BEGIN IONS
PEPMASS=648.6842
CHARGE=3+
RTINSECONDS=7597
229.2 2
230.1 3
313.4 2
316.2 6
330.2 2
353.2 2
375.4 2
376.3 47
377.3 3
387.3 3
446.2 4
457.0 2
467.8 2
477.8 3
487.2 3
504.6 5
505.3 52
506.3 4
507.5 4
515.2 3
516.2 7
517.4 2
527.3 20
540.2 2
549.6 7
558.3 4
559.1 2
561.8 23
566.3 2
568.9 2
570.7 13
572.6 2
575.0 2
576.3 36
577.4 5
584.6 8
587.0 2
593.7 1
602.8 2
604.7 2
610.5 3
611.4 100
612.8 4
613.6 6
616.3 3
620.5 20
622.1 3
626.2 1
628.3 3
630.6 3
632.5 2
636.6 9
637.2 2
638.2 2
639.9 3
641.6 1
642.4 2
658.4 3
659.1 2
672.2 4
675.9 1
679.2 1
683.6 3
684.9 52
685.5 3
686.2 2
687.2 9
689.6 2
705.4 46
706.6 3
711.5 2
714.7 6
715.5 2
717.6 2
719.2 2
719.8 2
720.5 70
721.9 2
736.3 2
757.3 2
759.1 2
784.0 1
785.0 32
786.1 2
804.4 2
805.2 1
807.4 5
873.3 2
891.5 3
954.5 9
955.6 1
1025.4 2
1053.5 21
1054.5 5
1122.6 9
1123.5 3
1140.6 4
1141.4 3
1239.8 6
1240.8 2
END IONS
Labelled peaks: 353.2 y4^2+, 376.3 y1, 377.3 y1 isotope, 446.2 y6^2+, 477.8 b6^2+, 505.3 y2, 506.3 y2 isotope, 527.3 b7^2+, 558.3 y3-H2O, 561.8 b8-H2O^2+, 570.7 b8^2+, 576.3 y3, 577.4 y3 isotope, 611.4 b9-H2O^2+, 616.3 a4, 620.5 b9^2+, 684.9 b10^2+, 705.4 y4, 720.5 b11^2+, 785.0 b12^2+, 804.4 y5, 805.2 y5 isotope, 807.4 b5, 891.5 y6, 954.5 b6, 955.6 b6 isotope, 1053.5 b7, 1054.5 b7 isotope, 1122.6 b8-H2O, 1123.5 b8-H2O isotope, 1140.6 b8, 1141.4 b8 isotope, 1239.8 b9, 1240.8 b9 isotope
Rank 1: [+229.1629]-ALDDYFVSVEAEK[+229.1629]
Reliability: high, 99%
Molecular formula: C83[13C]8H140N16[15N]2O28
Calculated mass: 1943.0294 Da
Precursor mass error: +0.7 ppm
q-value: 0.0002
From protein: Nuclear export mediator factor NEMF (PAPYR_11165, A0ABQ8U9C9)
Residues: 399-411
Measured neutral mass: 1943.031 Da

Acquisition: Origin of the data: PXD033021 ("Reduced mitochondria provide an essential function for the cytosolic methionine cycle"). Species sampled: Paratrimastix pyriformis. Experimental condition: material: cells; tmt channels: differential centrifugation subcellular fractions (LOPIT). Proteolysis was carried out with trypsin. Mass spectrometer Orbitrap Fusion, fragmentation CID. The fragment scans are low resolution (about ±0.5 m/z).